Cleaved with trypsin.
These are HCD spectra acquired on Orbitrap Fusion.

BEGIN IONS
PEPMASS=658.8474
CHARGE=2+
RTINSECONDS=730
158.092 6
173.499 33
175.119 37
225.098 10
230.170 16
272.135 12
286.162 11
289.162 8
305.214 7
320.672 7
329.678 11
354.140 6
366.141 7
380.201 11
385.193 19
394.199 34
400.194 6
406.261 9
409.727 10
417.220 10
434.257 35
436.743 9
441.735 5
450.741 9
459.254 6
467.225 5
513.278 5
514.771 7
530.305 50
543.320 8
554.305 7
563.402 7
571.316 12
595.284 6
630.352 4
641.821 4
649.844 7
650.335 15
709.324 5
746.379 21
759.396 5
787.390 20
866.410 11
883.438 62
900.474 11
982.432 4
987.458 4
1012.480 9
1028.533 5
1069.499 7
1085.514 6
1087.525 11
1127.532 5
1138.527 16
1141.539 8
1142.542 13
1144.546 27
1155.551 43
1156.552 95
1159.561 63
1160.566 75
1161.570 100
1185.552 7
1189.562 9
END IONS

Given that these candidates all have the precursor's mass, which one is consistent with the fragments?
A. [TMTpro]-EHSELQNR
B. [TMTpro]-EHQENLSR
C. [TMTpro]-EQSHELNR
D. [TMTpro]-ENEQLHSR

The answer is A.

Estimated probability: 99%
Fragment annotation:
mz,ion
883.438,y7
530.305,y4
175.119,y1
434.257,b1
394.199,b4²⁺
746.379,y6
787.390,b4
385.193,b4-H2O²⁺
650.335,precursor-NH3²⁺
571.316,b2
272.135,y2-NH3
900.474,b5
866.410,y7-NH3
417.220,y3
406.261,a1
450.741,b5²⁺
543.320,a2
289.162,y2
649.844,precursor-H2O²⁺
514.771,b6²⁺
305.214,tag ion
158.092,y1-NH3
400.194,y3-NH3
354.140,internal HSE
1028.533,b6
759.396,a4
513.278,y4-NH3
441.735,b5-H2O²⁺
467.225,internal HSEL
630.352,a3